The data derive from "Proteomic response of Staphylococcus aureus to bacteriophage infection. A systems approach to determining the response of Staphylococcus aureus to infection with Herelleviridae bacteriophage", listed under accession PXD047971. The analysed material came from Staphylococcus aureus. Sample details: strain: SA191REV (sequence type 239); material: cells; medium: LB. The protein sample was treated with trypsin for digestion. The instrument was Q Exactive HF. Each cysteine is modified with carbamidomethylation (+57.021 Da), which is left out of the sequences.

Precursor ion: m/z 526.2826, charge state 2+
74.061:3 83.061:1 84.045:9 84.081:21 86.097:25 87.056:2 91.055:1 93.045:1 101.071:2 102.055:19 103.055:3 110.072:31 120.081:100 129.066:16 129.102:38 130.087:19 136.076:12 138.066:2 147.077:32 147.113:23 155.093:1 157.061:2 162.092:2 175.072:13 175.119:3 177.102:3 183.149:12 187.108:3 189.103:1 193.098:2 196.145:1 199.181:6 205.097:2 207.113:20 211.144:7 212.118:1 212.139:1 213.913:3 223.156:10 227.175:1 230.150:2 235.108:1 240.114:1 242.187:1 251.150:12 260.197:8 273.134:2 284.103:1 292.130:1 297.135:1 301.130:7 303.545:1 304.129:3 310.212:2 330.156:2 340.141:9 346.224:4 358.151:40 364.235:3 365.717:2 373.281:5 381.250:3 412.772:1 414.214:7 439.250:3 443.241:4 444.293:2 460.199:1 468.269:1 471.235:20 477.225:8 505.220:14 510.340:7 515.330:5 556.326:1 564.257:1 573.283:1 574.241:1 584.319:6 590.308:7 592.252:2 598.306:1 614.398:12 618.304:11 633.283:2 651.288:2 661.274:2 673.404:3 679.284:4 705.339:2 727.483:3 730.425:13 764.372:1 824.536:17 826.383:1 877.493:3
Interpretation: SSFGYHIIK (confidence 99%)
Mods: none; Elemental formula: C50H74N12O13; Cleavages seen: 7 of 8; Species: Staphylococcus aureus; Precursor neutral mass: 1050.551 Da
Matched peaks:
imm(K-NH3): 84.08
imm(L/I): 86.10
imm(H): 110.07
imm(F): 120.08
y1-H2O: 129.10
y1-NH3: 130.09
imm(Y): 136.08
a2: 147.08
y1: 147.11
b2-H2O: 157.06
b2: 175.07
int(FG-CO): 177.10
int(II-CO): 199.18
int(FG): 205.10
int(SF-CO): 207.11
int(HI-CO): 223.16
int(II): 227.18
int(SF): 235.11
y2-H2O: 242.19
int(HI): 251.15
y2: 260.20
int(YH-CO): 273.13
int(SFG): 292.13
int(YH): 301.13
b3-H2O: 304.13
int(GYH): 358.15
int(HII): 364.24
y6(2+): 365.72
y3: 373.28
int(YHI): 414.21
y7(2+): 439.25
int(GYHI): 471.24
int(FGYH): 505.22
y4: 510.34
a6: 651.29
b6-H2O: 661.27
y5: 673.40
b6: 679.28
y6: 730.43
y7: 877.49